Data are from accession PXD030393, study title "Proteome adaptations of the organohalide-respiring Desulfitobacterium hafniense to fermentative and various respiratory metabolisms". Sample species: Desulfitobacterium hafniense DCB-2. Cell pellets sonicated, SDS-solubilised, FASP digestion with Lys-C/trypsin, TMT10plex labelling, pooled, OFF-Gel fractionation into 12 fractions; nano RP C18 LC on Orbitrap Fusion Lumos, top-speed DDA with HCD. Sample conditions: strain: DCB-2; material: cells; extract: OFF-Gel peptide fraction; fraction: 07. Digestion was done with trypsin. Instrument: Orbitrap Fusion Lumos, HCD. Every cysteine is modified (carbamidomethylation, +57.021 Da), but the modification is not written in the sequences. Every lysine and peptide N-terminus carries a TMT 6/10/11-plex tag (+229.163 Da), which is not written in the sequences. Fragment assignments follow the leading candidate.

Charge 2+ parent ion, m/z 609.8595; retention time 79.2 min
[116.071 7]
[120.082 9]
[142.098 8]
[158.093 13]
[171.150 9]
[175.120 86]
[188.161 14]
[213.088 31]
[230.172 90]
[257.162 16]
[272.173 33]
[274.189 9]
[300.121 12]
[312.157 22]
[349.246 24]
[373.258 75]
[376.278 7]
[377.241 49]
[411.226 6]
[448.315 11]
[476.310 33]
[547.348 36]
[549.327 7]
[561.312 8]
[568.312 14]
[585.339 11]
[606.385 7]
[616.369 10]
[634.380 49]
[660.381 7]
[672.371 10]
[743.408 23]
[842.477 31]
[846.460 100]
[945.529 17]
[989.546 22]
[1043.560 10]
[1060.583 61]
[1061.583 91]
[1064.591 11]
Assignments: y(1) = 175.120, y(2) = 274.189, y(3) = 373.258, y(5) = 585.339, y(6) = 672.371, y(7) = 743.408, y(8) = 842.477, b(1) = 377.241, b(2) = 476.310, b(3) = 547.348, b(4) = 634.380, b(6) = 846.460, b(7) = 945.529, y(1)-NH3 = 158.093, y(2)-NH3 = 257.162, y(5)-NH3 = 568.312, b(4)-H2O = 616.369, a(1) = 349.246, a(2) = 448.315, a(4) = 606.385, int PD = 213.088, int SPD = 300.121, int PDV = 312.157, int PDVV = 411.226, Imm-F = 120.082, cleaved tag = 230.172
Hits:
#1 FVASPDVVR (99%)
Mods: only the fixed ones | Matched intensity: 73% | Protein: Phosphoribosylformylglycinamidine synthase (Dhaf_1471, B8FNZ8) | Residues: 1196-1204 | Protein's organism: Desulfitobacterium hafniense | Observed mass: 1217.704 Da